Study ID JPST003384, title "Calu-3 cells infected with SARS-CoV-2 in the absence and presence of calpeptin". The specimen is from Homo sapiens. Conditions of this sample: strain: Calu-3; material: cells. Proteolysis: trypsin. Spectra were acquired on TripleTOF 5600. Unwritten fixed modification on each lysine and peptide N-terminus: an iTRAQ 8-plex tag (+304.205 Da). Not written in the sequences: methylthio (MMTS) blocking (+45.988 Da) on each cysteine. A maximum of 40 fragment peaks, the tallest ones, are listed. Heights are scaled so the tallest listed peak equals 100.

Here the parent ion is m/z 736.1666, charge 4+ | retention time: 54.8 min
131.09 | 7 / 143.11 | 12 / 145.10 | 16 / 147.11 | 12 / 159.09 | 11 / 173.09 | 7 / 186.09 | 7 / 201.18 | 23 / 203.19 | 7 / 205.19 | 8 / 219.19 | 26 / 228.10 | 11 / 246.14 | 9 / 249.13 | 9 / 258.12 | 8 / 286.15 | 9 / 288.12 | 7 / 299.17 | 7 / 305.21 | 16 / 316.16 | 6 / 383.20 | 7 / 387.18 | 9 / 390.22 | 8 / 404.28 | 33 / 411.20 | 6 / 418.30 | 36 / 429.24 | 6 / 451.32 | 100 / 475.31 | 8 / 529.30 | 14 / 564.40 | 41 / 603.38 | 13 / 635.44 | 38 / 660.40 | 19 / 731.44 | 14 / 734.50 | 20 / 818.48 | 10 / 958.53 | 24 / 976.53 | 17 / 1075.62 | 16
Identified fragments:
mz,ion
451.32,y1+
564.40,y2+
635.44,y3+
734.50,y4+
418.30,b1+
475.31,b2+
603.38,b3+
660.40,b4+
731.44,b5+
818.48,b6+
976.53,b8+
1075.62,b9+
958.53,b8-H2O+
173.09,internal-TA
186.09,internal-GQ
249.13,internal-FT
299.17,internal-LGQ
305.21,cleaved tag
Proposed peptide: IGQGASGTVFTATDVALGQEVAIK, confident
Chemical formula: C116[13C]14H217N33[15N]2O41 | Explained intensity: 61% | Cleavages seen: 12 of 23 | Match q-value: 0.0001 | From protein: Serine/threonine-protein kinase PAK 2 (PAK2, Q13177) | Position in protein: 255-278 | Taxon: Homo sapiens | Residues whose order the peaks leave open: G7-T8, F10-E20